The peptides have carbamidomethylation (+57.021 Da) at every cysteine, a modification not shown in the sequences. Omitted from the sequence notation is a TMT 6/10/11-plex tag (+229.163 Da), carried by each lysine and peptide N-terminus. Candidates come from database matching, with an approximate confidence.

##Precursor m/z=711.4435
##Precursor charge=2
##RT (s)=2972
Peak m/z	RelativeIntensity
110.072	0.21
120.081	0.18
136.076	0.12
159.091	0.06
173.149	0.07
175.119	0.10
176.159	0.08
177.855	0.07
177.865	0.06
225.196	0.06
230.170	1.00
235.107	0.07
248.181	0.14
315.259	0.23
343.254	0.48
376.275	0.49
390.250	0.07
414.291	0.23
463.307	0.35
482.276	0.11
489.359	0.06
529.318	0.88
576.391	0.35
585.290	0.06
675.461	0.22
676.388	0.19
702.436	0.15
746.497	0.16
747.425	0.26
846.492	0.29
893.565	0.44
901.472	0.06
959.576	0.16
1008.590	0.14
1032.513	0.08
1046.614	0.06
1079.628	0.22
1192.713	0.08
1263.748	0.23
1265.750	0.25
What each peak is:
m/z 376.275: y1
m/z 463.307: y2
m/z 576.391: y3
m/z 675.461: y4
m/z 746.497: y5
m/z 893.565: y6
m/z 1008.590: y7
m/z 1079.628: y8
m/z 343.254: b1
m/z 414.291: b2
m/z 529.318: b3
m/z 676.388: b4
m/z 747.425: b5
m/z 846.492: b6
m/z 959.576: b7
m/z 1046.614: b8
m/z 315.259: a1
m/z 702.436: prec-18^2
m/z 120.081: imm. F
m/z 230.170: tag ion
Candidate sequences:
1. LADFAVLSK (secure)
Elemental formula: C61[13C]8H114N12[15N]2O17; Monoisotopic mass: 1420.8695 Da; Intensity explained: 76%; Observed mass: 1420.872 Da

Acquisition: The sample comes from Oceanidesulfovibrio marinus. Proteins were proteolysed with trypsin. MS/MS on Q Exactive Plus, fragmentation by HCD.